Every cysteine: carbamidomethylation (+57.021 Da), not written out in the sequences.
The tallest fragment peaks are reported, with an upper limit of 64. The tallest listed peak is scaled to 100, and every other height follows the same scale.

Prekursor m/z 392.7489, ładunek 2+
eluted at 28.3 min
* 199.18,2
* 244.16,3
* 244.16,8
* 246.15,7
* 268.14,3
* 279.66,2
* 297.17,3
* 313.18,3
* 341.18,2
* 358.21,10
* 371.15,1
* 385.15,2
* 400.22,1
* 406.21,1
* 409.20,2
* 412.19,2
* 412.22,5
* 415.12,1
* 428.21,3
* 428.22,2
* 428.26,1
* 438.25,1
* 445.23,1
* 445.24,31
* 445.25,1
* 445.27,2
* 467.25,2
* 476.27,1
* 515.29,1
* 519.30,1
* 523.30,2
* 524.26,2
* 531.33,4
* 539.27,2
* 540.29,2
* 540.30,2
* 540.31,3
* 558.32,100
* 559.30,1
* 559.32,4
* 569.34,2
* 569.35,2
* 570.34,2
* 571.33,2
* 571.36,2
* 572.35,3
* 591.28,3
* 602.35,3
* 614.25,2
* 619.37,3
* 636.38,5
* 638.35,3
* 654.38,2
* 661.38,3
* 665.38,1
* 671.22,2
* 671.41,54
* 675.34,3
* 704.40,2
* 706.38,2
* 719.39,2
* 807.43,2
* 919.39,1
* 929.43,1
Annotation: a2 at 199.18, y2 at 244.16, y5++ at 279.66, y3-NH3 at 341.18, y3 at 358.21, internal-ISNP at 412.22, y4-NH3 at 428.22, y4 at 445.24, y5-H2O at 540.31, y5 at 558.32, y6-NH3 at 654.38, y6 at 671.41
Leading candidate: LLISNPK
Conf.: 98%
Next best: nothing close
Calculated monoisotopic mass: 783.4854 Da | Taxon: Candidatus Lokiarchaeum | Residues whose order the peaks leave open: P6-K7

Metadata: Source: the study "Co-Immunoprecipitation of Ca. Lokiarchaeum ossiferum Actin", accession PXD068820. Material from Candidatus Lokiarchaeum ossiferum was analysed. Recorded for this sample: material: formaldehyde-crosslinked cell lysate; treatment: anti-Lokiactin antibody pull-down; extract: immunoprecipitation, on-bead digest. The peptides come from proteins digested with trypsin. Acquisition was done on timsTOF HT.